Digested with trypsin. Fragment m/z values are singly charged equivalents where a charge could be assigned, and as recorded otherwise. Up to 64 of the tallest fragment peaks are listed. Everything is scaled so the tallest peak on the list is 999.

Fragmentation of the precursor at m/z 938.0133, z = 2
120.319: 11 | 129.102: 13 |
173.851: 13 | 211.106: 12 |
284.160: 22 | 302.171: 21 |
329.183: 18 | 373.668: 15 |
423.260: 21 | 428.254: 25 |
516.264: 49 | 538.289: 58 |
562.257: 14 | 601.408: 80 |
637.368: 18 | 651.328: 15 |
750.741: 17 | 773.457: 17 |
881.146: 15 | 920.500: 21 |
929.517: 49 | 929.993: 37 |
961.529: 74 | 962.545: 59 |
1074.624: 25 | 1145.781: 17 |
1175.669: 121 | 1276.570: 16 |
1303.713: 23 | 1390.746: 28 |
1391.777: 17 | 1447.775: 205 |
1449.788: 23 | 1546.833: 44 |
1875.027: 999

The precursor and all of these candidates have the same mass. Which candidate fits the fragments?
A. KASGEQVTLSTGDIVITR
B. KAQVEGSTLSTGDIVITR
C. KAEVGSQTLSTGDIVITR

C, peptide KAEVGSQTLSTGDIVITR. Matches among the b and y ions: 5 for A, 5 for B and 11 for C.

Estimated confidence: 0.99
Peak annotations: 601.408 y5, 773.457 y7 +GD, 961.529 y9 +ST, 1074.624 y10 +L, 1175.669 y11 +T, 1303.713 y12 +Q, 1390.746 y13 +S, 1447.775 y14 +G, 1546.833 y15 +V, 329.183 b3 +KAE, 428.254 b4 +V, 929.517 precursor-NH3^2, 1875.027 precursor, 284.160 int(TLS-H2O), 302.171 int(TLS)